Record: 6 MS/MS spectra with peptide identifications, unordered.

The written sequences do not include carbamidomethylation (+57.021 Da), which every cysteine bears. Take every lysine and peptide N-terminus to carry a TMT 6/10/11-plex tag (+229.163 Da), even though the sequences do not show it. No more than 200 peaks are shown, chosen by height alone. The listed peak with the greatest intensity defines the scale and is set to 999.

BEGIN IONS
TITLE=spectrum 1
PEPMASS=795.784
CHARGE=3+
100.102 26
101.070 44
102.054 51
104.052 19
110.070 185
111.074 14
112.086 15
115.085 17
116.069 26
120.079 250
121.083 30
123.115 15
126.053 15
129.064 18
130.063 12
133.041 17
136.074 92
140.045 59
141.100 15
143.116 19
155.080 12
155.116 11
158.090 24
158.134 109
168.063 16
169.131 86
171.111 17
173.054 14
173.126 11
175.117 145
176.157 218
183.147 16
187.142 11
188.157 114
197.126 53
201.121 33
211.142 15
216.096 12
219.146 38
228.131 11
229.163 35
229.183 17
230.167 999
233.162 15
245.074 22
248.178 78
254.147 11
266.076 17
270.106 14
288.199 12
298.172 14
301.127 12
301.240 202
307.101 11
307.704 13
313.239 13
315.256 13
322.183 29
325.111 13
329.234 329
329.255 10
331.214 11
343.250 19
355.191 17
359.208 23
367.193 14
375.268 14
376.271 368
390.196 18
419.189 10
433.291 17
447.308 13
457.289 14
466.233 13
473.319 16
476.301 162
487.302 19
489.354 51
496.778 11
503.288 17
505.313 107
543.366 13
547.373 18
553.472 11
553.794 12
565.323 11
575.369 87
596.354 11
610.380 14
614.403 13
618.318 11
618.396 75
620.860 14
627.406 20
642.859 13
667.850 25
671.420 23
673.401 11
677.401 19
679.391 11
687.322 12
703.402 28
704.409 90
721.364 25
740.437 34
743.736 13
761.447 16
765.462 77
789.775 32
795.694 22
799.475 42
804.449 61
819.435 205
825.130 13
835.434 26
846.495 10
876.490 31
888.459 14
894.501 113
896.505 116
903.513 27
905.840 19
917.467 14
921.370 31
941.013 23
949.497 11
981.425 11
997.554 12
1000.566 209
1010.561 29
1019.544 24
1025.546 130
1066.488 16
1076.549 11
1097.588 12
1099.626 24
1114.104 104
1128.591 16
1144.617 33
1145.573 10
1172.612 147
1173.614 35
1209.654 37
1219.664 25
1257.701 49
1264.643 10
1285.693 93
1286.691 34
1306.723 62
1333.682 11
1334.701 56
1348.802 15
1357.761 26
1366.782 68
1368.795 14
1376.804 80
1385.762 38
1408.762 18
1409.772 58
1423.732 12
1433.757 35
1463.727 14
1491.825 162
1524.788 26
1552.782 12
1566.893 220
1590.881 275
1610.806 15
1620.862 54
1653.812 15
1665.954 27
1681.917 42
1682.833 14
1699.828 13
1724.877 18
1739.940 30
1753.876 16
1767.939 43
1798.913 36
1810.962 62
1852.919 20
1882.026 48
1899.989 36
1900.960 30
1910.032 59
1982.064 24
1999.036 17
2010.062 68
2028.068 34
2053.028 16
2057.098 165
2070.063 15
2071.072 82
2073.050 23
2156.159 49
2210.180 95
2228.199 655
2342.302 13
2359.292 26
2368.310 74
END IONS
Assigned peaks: 376.271 [y1] | 505.313 [y2] | 618.396 [y3] | 765.462 [y4] | 894.501 [y5] | 1366.782 [y7] | 740.437 [y8²⁺] | 1566.893 [y9] | 1681.917 [y10] | 1810.962 [y11] | 1910.032 [y12] | 2057.098 [y13] | 329.234 [b1] | 476.301 [b2] | 575.369 [b3] | 704.409 [b4] | 819.435 [b5] | 1019.544 [b7] | 1376.804 [b8] | 1491.825 [b9] | 1620.862 [b10] | 1767.939 [b11] | 941.013 [b12²⁺] | 2010.062 [b13] | 487.302 [y2-H2O] | 876.490 [y5-H2O] | 888.459 [b6-H2O] | 301.240 [a1] | 547.373 [a3] | 1348.802 [a8] | 1739.940 [a11] | 1982.064 [a13] | 789.775 [parent-H2O³⁺] | 390.196 [int. EFL] | 673.401 [int. DSIK] | 102.054 [Imm-E] | 120.079 [Imm-F] | 230.167 [intact tag] | 121.083 [Imm-F 13C]
Call: VFVEDSIKDEFLEK (confidence 0.99)

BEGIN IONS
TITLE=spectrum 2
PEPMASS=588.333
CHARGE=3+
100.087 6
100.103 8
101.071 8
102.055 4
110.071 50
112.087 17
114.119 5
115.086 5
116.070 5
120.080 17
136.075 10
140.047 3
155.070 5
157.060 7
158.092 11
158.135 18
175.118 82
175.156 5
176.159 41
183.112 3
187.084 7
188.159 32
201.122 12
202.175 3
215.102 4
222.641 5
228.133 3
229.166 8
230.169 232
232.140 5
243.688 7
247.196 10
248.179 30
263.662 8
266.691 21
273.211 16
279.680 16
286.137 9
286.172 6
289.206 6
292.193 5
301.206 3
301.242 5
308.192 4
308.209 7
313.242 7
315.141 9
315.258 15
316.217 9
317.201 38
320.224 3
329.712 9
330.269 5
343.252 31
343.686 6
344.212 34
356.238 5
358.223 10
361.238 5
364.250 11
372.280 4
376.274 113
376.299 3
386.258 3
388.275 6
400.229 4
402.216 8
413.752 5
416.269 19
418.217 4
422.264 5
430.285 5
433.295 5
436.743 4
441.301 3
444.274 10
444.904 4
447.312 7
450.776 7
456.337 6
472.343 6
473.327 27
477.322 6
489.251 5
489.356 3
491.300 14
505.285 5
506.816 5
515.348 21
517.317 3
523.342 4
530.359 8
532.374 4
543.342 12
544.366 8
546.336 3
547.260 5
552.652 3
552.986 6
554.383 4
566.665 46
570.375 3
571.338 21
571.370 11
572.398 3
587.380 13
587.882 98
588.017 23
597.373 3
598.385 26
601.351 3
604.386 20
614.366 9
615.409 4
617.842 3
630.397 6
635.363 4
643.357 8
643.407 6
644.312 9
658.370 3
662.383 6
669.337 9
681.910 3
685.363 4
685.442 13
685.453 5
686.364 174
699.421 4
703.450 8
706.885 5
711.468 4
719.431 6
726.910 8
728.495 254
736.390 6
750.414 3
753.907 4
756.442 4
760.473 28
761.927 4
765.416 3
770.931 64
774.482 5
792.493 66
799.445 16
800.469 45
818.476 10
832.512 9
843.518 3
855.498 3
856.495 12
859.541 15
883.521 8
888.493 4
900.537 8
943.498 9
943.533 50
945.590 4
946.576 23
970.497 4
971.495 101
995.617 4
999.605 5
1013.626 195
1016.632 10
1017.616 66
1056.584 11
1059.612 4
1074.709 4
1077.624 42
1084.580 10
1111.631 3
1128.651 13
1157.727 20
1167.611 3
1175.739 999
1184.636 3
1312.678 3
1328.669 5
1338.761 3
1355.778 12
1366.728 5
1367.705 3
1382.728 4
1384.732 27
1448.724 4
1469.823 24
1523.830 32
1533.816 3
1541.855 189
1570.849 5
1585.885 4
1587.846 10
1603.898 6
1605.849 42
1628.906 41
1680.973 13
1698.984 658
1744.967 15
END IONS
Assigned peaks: 175.118 [y1] | 532.374 [y2] | 266.691 [y2²⁺] | 792.493 [y4] | 1077.624 [y7] | 344.212 [b1] | 571.338 [b3] | 686.364 [b4] | 799.445 [b5] | 971.495 [b7] | 1084.580 [b8] | 158.092 [y1-NH3] | 515.348 [y2-NH3] | 615.409 [y3-CH4SO] | 662.383 [y3-NH3] | 728.495 [y4-CH4SO] | 774.482 [y4-H2O] | 843.518 [y5-CH4SO] | 900.537 [y6-CH4SO] | 1013.626 [y7-CH4SO] | 1059.612 [y7-H2O] | 1128.651 [y8-CH4SO] | 1355.778 [y10-CH4SO] | 669.337 [b4-NH3] | 1167.611 [b9-CH4SO] | 1570.849 [b10-H2O] | 316.217 [a1] | 444.274 [a2] | 543.342 [a3] | 658.370 [a4] | 943.498 [a7] | 1056.584 [a8] | 101.071 [Imm-Q] | 112.087 [Imm-R-NH3] | 230.169 [intact tag]
Call: NQVDLGDLM[Oxidation]KR (confidence 0.90)

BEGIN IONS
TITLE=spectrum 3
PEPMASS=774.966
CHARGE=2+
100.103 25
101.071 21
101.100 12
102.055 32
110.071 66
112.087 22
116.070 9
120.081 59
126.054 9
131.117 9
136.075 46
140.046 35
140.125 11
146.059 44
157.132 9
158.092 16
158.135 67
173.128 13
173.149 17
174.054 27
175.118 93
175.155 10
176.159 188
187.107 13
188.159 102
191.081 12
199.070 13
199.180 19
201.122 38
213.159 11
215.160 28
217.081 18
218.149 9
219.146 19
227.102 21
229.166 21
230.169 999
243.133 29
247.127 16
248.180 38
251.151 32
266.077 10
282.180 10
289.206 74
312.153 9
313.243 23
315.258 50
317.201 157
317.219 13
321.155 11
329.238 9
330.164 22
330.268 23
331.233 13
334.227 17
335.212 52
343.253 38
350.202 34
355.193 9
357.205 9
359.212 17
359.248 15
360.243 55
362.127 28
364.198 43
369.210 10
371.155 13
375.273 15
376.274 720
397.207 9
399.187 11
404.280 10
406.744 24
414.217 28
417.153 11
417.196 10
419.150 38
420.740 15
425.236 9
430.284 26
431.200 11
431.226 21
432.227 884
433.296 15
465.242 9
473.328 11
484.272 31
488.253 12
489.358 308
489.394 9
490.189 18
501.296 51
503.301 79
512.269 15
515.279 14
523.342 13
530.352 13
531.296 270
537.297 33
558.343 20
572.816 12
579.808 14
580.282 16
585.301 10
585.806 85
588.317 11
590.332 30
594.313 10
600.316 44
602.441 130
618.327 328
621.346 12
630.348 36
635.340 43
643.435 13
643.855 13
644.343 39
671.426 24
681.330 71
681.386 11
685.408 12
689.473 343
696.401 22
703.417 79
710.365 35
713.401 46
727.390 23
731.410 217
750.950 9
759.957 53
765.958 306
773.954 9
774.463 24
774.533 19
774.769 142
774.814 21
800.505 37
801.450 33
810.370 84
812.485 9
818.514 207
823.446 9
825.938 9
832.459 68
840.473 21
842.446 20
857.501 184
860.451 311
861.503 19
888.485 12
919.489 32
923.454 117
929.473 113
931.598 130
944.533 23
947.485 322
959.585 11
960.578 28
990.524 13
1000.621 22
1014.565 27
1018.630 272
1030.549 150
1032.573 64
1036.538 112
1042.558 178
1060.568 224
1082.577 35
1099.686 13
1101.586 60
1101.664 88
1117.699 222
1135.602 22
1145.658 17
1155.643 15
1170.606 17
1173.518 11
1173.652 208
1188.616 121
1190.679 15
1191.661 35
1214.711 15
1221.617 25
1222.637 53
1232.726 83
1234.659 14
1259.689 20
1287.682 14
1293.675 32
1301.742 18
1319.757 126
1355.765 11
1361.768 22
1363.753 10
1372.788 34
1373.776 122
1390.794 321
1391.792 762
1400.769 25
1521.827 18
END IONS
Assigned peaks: 376.274 [y1] | 489.358 [y2] | 602.441 [y3] | 689.473 [y4] | 818.514 [y5] | 931.598 [y6] | 1018.630 [y7] | 1117.699 [y8] | 1232.726 [y9] | 317.201 [b1] | 432.227 [b2] | 531.296 [b3] | 618.327 [b4] | 731.410 [b5] | 860.451 [b6] | 947.485 [b7] | 1060.568 [b8] | 1173.652 [b9] | 359.248 [y1-NH3] | 800.505 [y5-H2O] | 1000.621 [y7-H2O] | 1099.686 [y8-H2O] | 1214.711 [y9-H2O] | 414.217 [b2-H2O] | 600.316 [b4-H2O] | 713.401 [b5-H2O] | 842.446 [b6-H2O] | 929.473 [b7-H2O] | 1042.558 [b8-H2O] | 1155.643 [b9-H2O] | 289.206 [a1] | 503.301 [a3] | 590.332 [a4] | 703.417 [a5] | 832.459 [a6] | 919.489 [a7] | 1032.573 [a8] | 1145.658 [a9] | 765.958 [parent-H2O²⁺] | 173.128 [int. SL-CO] | 187.107 [int. VS] | 199.070 [int. ES-H2O] | 201.122 [int. SL] | 217.081 [int. ES] | 243.133 [int. LE] | 312.153 [int. SLE-H2O] | 330.164 [int. SLE] | 417.196 [int. SLES] | 102.055 [Imm-E] | 230.169 [intact tag]
Call: SDVSLESLLK (confidence 0.99)

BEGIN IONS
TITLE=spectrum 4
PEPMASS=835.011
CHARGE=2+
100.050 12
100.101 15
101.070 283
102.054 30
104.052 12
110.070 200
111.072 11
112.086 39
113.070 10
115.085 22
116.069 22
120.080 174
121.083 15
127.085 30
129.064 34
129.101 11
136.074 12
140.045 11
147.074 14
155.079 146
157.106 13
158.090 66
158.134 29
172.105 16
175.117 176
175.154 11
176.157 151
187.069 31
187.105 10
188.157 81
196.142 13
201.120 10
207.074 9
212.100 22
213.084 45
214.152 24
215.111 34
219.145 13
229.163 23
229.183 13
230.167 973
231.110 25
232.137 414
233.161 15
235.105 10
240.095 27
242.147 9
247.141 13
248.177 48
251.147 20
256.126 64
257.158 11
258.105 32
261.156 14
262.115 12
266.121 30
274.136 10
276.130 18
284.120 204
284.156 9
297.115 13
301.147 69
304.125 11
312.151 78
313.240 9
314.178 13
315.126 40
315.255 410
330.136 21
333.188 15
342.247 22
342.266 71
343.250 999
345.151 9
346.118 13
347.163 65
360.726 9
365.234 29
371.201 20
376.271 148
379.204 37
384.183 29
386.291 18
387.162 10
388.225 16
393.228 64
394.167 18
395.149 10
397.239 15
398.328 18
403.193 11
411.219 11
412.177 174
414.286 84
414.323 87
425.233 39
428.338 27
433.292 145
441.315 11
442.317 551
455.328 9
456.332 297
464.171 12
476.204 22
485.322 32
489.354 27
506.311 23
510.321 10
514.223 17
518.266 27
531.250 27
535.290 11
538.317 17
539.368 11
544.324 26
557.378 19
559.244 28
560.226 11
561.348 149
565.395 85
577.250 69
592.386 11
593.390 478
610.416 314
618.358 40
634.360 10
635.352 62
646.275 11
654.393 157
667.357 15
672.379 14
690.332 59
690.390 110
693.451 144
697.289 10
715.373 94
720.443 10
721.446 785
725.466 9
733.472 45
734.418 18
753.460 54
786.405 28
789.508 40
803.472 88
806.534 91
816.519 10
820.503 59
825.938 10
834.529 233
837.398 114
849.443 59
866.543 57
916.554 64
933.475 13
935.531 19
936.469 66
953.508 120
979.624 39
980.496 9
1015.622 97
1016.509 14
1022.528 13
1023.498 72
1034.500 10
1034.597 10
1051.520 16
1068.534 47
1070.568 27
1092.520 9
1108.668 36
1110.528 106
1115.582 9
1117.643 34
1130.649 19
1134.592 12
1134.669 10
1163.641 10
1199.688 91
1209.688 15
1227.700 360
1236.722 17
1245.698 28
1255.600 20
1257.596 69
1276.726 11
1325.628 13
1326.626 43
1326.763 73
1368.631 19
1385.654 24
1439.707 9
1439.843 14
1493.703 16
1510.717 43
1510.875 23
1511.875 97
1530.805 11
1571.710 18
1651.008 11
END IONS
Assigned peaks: 376.271 [y1] | 433.292 [y2] | 561.348 [y3] | 690.390 [y4] | 803.472 [y5] | 916.554 [y6] | 1015.622 [y7] | 1130.649 [y8] | 1227.700 [y9] | 1326.763 [y10] | 343.250 [b1] | 442.317 [b2] | 539.368 [b3] | 654.393 [b4] | 753.460 [b5] | 866.543 [b6] | 979.624 [b7] | 1108.668 [b8] | 1236.722 [b9] | 544.324 [y3-NH3] | 672.379 [y4-H2O] | 1209.688 [y9-H2O] | 1276.726 [b10-NH3] | 315.255 [a1] | 414.323 [a2] | 725.466 [a5] | 297.115 [int. EQG-H2O] | 312.151 [int. VPD] | 315.126 [int. EQG] | 411.219 [int. VPDV] | 425.233 [int. PDVL] | 538.317 [int. PDVLL] | 667.357 [int. PDVLLE] | 101.070 [Imm-Q] | 102.054 [Imm-E] | 230.167 [intact tag]
Call: IVPDVLLEQGK (confidence 0.99)

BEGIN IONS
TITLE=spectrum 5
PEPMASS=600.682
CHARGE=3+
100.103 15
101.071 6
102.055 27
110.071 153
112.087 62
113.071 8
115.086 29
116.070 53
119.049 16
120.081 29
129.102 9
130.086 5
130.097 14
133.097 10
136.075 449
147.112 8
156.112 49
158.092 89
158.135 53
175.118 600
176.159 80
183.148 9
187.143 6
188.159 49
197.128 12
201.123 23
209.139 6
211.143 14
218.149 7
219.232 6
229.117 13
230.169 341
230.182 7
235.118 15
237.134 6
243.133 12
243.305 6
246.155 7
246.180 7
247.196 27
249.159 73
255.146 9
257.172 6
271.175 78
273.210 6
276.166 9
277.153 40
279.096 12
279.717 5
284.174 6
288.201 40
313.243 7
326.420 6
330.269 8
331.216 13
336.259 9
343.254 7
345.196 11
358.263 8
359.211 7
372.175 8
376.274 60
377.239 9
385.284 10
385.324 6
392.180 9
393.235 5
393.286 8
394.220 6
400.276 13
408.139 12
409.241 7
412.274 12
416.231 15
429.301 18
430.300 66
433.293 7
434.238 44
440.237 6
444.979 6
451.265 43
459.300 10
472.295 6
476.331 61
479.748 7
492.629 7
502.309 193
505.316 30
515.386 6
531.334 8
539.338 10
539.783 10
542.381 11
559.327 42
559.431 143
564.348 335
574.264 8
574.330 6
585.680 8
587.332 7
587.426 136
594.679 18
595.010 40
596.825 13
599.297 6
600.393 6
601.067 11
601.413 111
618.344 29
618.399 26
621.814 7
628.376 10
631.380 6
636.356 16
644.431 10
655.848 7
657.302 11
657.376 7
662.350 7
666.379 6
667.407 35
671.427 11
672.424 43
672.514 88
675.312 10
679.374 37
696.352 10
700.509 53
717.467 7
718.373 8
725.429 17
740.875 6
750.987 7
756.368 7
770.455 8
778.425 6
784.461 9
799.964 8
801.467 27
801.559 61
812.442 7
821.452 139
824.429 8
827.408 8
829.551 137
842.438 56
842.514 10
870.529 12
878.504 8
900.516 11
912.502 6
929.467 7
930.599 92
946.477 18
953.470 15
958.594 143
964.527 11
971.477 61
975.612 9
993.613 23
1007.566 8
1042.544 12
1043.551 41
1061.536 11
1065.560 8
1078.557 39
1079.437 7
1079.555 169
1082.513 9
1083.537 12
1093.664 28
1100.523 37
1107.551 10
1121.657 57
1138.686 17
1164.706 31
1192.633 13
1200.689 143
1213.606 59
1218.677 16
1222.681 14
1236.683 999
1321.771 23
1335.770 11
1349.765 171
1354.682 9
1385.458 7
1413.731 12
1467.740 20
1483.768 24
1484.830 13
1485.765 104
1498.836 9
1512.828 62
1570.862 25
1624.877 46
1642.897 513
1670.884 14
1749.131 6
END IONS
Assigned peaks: 175.118 [y1] | 288.201 [y2] | 451.265 [y3] | 564.348 [y4] | 679.374 [y5] | 842.438 [y6] | 971.477 [y7] | 1100.523 [y8] | 1213.606 [y9] | 587.426 [b1] | 700.509 [b2] | 829.551 [b3] | 958.594 [b4] | 1121.657 [b5] | 1236.683 [b6] | 1349.765 [b7] | 1512.828 [b8] | 158.092 [y1-NH3] | 271.175 [y2-NH3] | 434.238 [y3-NH3] | 662.350 [y5-NH3] | 824.429 [y6-H2O] | 953.470 [y7-H2O] | 1082.513 [y8-H2O] | 1218.677 [b6-H2O] | 666.379 [b7-H2O²⁺] | 559.431 [a1] | 672.514 [a2] | 801.559 [a3] | 930.599 [a4] | 1093.664 [a5] | 1321.771 [a7] | 1484.830 [a8] | 594.679 [parent-H2O³⁺] | 900.516 [parent²⁺] | 201.123 [int. DI-CO] | 229.117 [int. DI] | 243.133 [int. LE] | 249.159 [int. IY-CO] | 277.153 [int. IY] | 279.096 [int. YD] | 372.175 [int. LEE] | 392.180 [int. YDI] | 408.139 [int. EYD] | 102.055 [Imm-E] | 112.087 [Imm-R-NH3] | 136.075 [Imm-Y] | 230.169 [intact tag]
Call: KLEEYDIYLR (confidence 0.99)

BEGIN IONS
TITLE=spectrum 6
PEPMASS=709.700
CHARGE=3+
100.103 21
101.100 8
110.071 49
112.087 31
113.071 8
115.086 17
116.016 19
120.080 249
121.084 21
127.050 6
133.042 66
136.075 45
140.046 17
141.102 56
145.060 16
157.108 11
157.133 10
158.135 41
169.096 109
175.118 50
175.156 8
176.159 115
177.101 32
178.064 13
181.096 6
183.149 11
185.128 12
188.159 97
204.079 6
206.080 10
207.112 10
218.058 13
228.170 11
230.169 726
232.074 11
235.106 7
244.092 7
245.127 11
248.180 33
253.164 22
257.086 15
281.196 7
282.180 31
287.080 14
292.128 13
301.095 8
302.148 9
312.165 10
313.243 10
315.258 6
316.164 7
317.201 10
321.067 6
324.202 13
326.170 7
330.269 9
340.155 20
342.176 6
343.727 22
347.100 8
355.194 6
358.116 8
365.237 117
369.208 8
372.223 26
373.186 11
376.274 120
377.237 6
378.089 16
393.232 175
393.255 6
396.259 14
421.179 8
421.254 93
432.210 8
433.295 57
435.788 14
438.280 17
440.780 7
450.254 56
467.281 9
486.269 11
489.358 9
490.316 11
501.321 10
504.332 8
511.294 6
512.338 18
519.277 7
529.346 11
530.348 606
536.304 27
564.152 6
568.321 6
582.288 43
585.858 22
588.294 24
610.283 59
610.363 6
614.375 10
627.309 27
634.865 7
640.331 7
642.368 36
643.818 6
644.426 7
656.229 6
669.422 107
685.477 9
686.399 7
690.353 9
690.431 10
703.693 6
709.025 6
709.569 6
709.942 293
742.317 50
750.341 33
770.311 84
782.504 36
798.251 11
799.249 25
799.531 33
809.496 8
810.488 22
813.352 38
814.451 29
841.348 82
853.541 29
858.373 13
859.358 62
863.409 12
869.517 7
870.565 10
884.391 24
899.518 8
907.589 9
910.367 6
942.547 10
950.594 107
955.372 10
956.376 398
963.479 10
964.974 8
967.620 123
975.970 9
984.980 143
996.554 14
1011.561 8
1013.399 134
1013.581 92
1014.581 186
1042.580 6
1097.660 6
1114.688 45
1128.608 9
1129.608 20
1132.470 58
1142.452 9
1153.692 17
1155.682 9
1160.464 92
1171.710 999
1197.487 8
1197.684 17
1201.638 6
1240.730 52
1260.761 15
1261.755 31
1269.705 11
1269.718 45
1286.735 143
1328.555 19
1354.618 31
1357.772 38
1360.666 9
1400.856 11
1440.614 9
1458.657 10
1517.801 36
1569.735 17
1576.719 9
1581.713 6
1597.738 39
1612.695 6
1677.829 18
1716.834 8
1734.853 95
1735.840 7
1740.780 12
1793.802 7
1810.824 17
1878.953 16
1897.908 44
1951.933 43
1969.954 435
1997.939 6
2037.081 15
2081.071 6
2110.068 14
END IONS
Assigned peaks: 376.274 [y1] | 433.295 [y2] | 530.348 [y3] | 343.727 [y4²⁺] | 799.531 [y5] | 870.565 [y6] | 435.788 [y6²⁺] | 967.620 [y7] | 1114.688 [y8] | 1171.710 [y9] | 1286.735 [y10] | 1357.772 [y11] | 1517.801 [y12] | 1677.829 [y13] | 1734.853 [y14] | 393.232 [b1] | 450.254 [b2] | 610.283 [b3] | 770.311 [b4] | 841.348 [b5] | 956.376 [b6] | 1013.399 [b7] | 1160.464 [b8] | 1328.555 [b10] | 1597.738 [b12] | 512.338 [y3-H2O] | 669.422 [y4-NH3] | 782.504 [y5-NH3] | 853.541 [y6-NH3] | 950.594 [y7-NH3] | 1097.660 [y8-NH3] | 1269.718 [y10-NH3] | 634.865 [y10-H2O²⁺] | 1716.834 [y14-H2O] | 1142.452 [b8-H2O] | 365.237 [a1] | 582.288 [a3] | 742.317 [a4] | 813.352 [a5] | 1132.470 [a8] | 1569.735 [a12] | 703.693 [parent-H2O³⁺] | 141.102 [int. PA-CO] | 157.133 [int. AL-CO] | 169.096 [int. PA] | 185.128 [int. AL] | 204.079 [int. CA-CO] | 218.058 [int. GC] | 232.074 [int. CA] | 244.092 [int. ADG] | 245.127 [int. FP] | 282.180 [int. PAL] | 302.148 [int. GFP] | 316.164 [int. FPA] | 321.067 [int. CC] | 347.100 [int. CAD] | 373.186 [int. GFPA] | 378.089 [int. GCC] | 438.280 [int. PALR] | 112.087 [Imm-R-NH3] | 120.080 [Imm-F] | 133.042 [Imm-C(cam)] | 136.075 [Imm-Y] | 230.169 [intact tag] | 121.084 [Imm-F 13C]
Call: YGCCADGFPALRPGK (confidence 0.99)

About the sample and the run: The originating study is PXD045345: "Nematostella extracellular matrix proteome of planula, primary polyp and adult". The sample comes from Nematostella vectensis. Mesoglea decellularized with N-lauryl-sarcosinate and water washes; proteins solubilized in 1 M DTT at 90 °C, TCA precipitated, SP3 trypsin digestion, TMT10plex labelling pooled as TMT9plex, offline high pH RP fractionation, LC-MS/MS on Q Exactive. Proteolysis was carried out with trypsin. Instrument used: Q Exactive.